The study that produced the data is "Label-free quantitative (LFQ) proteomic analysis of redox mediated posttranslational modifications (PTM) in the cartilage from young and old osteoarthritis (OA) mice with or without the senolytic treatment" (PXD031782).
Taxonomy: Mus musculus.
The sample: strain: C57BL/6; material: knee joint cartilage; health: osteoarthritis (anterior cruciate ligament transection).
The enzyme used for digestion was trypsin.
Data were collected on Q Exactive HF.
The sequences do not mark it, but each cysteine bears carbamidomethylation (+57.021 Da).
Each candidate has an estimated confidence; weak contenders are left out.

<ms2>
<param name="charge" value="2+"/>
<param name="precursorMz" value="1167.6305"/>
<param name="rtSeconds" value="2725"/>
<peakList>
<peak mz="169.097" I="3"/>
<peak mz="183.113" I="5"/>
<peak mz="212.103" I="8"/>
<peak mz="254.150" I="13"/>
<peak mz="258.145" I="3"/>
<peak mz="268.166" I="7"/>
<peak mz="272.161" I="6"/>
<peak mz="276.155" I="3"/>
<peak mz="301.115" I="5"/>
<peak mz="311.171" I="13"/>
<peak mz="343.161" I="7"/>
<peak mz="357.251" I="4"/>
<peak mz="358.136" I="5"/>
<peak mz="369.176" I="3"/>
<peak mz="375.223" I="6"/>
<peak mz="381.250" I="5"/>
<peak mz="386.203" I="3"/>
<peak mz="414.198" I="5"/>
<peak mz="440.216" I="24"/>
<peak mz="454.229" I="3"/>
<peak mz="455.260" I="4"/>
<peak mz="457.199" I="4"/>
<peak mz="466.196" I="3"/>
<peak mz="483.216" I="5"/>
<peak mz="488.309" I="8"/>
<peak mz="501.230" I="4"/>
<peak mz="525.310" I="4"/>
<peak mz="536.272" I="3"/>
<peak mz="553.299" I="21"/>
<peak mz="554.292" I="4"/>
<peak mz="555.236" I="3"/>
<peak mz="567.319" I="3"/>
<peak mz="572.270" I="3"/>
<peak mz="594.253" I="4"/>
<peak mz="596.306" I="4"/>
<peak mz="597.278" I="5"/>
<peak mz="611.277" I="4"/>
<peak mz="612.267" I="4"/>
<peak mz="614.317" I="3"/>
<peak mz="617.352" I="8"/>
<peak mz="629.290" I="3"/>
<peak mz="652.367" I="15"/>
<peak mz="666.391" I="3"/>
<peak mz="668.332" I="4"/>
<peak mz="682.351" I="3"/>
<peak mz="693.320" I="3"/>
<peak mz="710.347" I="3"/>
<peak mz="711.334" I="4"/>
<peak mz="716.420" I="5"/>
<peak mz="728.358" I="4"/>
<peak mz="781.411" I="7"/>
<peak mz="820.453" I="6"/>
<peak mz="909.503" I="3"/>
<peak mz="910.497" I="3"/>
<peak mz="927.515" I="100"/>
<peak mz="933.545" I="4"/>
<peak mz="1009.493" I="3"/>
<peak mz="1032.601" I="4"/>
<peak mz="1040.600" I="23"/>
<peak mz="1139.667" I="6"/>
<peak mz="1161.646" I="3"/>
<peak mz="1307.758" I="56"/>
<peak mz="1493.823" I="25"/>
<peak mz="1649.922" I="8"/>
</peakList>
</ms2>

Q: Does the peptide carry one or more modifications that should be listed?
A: The answer is no.

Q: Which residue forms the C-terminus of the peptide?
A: That is lysine (K).

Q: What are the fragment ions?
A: y8 at 927.52 | y12 at 1307.76 | y14 at 1493.82 | int PNVE at 440.22 | y9 at 1040.60 | int PNVEI at 553.30 | int PNVEIV at 652.37 | int PNV at 311.17 | b3-H2O at 254.15 | y4 at 488.31 | y5 at 617.35 | int PN at 212.10 | y16 at 1649.92 | int PAV at 268.17 | int IND at 343.16 | b3 at 272.16 | y10 at 1139.67 | y3 at 375.22 | int AIND at 414.20 | b2-H2O at 183.11 | int NDA at 301.12 | y6 at 716.42 | int NDAG at 358.14 | int PAVI at 381.25 | b6-H2O at 596.31 | b7-NH3 at 668.33 | y2-H2O at 258.15 | int PA at 169.10 | y8-NH3 at 910.50 | y2 at 276.16 | int SAIN at 386.20 | b6 at 614.32 | b11-H2O at 1009.49 | y8-H2O at 909.50

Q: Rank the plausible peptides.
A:
* ISAINDAGVGEPAVIPNVEIVEK 0.99

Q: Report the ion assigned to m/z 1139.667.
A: m/z 1139.667 represents y10, namely the last 10 residues (VIPNVEIVEK), charge 1+.